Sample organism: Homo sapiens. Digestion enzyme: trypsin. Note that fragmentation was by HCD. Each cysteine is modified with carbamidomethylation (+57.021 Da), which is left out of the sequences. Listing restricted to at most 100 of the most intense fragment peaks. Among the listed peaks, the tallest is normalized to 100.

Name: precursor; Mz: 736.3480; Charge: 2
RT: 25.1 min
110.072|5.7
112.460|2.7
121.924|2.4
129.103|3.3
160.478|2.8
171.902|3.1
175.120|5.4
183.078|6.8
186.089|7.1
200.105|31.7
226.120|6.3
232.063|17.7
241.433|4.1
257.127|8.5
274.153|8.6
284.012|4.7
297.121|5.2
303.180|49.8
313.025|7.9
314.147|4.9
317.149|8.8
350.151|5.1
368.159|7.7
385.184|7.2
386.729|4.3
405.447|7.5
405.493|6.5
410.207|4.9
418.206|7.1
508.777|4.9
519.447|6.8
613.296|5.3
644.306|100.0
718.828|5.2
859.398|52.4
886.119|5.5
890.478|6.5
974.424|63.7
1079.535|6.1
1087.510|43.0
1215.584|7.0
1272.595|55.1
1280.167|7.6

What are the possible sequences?
AQGQLDSQPEDQR (99%)

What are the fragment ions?
175.12 is y1, 303.18 is y2, 418.21 is y3, 644.31 is y5, 859.40 is y7, 974.42 is y8, 1087.51 is y9, 1272.60 is y11, 200.11 is b2, 257.13 is b3, 385.18 is b4, 613.30 is b6, 183.08 is b2-17, 368.16 is b4-17, 186.09 is int QG, 226.12 is int QP, 314.15 is int QGQ

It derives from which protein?
Pleckstrin homology-like domain family B member 3 (PHLDB3, Q6NSJ2), residues 200 to 212.

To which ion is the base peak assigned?
That's y5 at m/z 644.306, in other words the last 5 residues (PEDQR), charge 1+.

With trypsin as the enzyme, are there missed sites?
The peptide contains none.